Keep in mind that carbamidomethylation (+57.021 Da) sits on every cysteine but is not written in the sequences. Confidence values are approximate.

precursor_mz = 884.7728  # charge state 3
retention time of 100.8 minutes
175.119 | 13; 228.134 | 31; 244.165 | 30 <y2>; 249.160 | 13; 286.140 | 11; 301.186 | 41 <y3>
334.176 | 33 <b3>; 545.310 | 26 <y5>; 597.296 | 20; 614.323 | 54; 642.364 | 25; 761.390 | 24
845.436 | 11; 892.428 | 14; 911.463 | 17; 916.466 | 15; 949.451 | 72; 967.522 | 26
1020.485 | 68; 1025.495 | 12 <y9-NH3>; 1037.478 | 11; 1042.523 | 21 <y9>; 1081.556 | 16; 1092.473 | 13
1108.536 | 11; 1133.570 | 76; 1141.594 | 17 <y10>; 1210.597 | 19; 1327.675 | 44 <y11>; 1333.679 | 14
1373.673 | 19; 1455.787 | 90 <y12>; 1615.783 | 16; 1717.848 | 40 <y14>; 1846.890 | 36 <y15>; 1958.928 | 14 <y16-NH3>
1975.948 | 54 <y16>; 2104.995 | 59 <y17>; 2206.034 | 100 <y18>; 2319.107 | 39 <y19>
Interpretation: LGYLTEEEFDKWVRPEDMLGPK
Reliability: secure, 99%
Modifications: none
Formula: C121H182N28O37S
Monoisotopic mass: 2651.2941 Da
Precursor error: +0.9 ppm
Bonds covered: 13 of 21
From protein: Fumarase C C-terminal domain-containing protein (g.31437, A0A1B6FWX4)
Position in protein: 115-136
Residues whose order the peaks leave open: L1-Y3, F9-D10, R14-D17, M18-L19, P21-K22
Apparently also in the isolation window: TTTMSIIAGMFPPTSGR, charge 2, m/z 884.44; its peaks: 175.119 = y1; 614.323 = y6; 761.390 = y7; 892.428 = y8; 949.451 = y9; 1020.485 = y10; 1133.570 = y11; 1333.679 = y13

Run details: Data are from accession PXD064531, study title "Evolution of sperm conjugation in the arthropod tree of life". The enzyme used for digestion was trypsin. Mass spectrometer used: Orbitrap Fusion Lumos.